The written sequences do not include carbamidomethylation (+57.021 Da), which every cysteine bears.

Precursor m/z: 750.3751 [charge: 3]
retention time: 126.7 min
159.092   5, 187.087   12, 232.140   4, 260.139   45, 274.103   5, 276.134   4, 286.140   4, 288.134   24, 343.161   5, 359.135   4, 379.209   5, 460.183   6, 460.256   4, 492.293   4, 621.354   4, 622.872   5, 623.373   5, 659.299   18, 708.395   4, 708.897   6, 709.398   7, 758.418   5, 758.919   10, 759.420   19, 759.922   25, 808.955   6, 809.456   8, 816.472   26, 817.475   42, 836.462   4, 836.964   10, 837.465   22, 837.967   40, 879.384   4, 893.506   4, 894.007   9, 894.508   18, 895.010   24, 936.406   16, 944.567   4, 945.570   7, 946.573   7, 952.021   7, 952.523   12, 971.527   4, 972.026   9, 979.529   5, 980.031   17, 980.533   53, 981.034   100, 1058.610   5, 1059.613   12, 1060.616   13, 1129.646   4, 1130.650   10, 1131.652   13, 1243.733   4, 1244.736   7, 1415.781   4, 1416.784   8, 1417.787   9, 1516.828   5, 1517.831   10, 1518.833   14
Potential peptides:
* AGFIALAPDGLTSVGGYPGNDEK [tentative]
Measured neutral mass: 2248.103 Da
Fragment assignments:
159.092   5 n/a, 187.087   12 y3-H2O++, 232.140   4 n/a, 260.139   45 n/a, 274.103   5 n/a, 276.134   4 b3, 286.140   4 n/a, 288.134   24 n/a, 343.161   5 n/a, 359.135   4 n/a, 379.209   5 n/a, 460.183   6 n/a, 460.256   4 b5, 492.293   4 n/a, 621.354   4 n/a, 622.872   5 n/a, 623.373   5 n/a, 659.299   18 y6, 708.395   4 n/a, 708.897   6 n/a, 709.398   7 n/a, 758.418   5 n/a, 758.919   10 n/a, 759.420   19 n/a, 759.922   25 n/a, 808.955   6 n/a, 809.456   8 n/a, 816.472   26 n/a, 817.475   42 n/a, 836.462   4 n/a, 836.964   10 n/a, 837.465   22 n/a, 837.967   40 n/a, 879.384   4 y8, 893.506   4 n/a, 894.007   9 n/a, 894.508   18 n/a, 895.010   24 n/a, 936.406   16 y9, 944.567   4 n/a, 945.570   7 n/a, 946.573   7 n/a, 952.021   7 n/a, 952.523   12 n/a, 971.527   4 n/a, 972.026   9 n/a, 979.529   5 n/a, 980.031   17 n/a, 980.533   53 n/a, 981.034   100 n/a, 1058.610   5 n/a, 1059.613   12 n/a, 1060.616   13 n/a, 1129.646   4 n/a, 1130.650   10 n/a, 1131.652   13 n/a, 1243.733   4 n/a, 1244.736   7 n/a, 1415.781   4 n/a, 1416.784   8 n/a, 1417.787   9 n/a, 1516.828   5 n/a, 1517.831   10 n/a, 1518.833   14 n/a

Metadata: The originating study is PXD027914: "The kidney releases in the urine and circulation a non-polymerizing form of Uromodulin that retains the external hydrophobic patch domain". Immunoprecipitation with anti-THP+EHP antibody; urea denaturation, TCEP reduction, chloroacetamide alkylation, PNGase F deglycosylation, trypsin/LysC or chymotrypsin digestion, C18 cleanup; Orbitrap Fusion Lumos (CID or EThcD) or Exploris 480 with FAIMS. Sample conditions: organism: Homo sapiens; method: Orbitrap Fusion Lumos, trypsin digest, EThcD. Digestion: trypsin. Note that fragmentation was by HCD.